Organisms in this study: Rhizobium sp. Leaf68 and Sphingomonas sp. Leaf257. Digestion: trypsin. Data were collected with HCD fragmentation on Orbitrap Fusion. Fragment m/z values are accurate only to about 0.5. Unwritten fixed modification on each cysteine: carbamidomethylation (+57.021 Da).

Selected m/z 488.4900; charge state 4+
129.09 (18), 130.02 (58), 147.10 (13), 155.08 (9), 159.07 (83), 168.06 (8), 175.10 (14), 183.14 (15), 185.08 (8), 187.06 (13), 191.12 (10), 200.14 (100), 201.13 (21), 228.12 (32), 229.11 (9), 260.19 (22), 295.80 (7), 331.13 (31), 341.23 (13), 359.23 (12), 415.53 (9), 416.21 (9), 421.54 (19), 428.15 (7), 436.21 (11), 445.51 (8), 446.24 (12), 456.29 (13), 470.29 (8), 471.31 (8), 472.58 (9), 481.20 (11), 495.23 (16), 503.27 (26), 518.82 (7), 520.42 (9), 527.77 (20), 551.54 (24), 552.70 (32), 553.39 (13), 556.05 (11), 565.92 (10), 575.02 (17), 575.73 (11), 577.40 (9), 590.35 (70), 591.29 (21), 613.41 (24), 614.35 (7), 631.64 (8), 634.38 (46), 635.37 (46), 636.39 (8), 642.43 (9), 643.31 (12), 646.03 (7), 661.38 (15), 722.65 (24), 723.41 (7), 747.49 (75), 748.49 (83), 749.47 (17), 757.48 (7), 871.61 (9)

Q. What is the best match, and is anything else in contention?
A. DNKKGSMEVDWASGWIK (prob. 99%)

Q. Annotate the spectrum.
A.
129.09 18 y1-H2O+
130.02 58 ?
147.10 13 y1+
155.08 9 ?
159.07 83 immonium W
168.06 8 ?
175.10 14 ?
183.14 15 ?
185.08 8 ?
187.06 13 ?
191.12 10 ?
200.14 100 ?
201.13 21 ?
228.12 32 ?
229.11 9 ?
260.19 22 y2+
295.80 7 y5++
331.13 31 ?
341.23 13 b3-NH3+
359.23 12 ?
415.53 9 ?
416.21 9 ?
421.54 19 ?
428.15 7 y3-H2O+
436.21 11 ?
445.51 8 ?
446.24 12 y3+
456.29 13 ?
470.29 8 ?
471.31 8 ?
472.58 9 ?
481.20 11 ?
495.23 16 b9++
503.27 26 y4+
518.82 7 ?
520.42 9 ?
527.77 20 ?
551.54 24 ?
552.70 32 b10++
553.39 13 ?
556.05 11 ?
565.92 10 ?
575.02 17 ?
575.73 11 ?
577.40 9 ?
590.35 70 y5+
591.29 21 y5+ isotope
613.41 24 ?
614.35 7 ?
631.64 8 ?
634.38 46 ?
635.37 46 ?
636.39 8 ?
642.43 9 ?
643.31 12 y6-H2O+
646.03 7 b11++
661.38 15 y6+ or y11++
722.65 24 ?
723.41 7 ?
747.49 75 ?
748.49 83 ?
749.47 17 ?
757.48 7 ?
871.61 9 ?

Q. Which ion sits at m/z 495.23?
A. m/z 495.23: b9++, the first 9 residues (DNKKGSMEV), charge 2+.

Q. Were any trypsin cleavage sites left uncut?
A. Uncut after K3 and K4; total 2.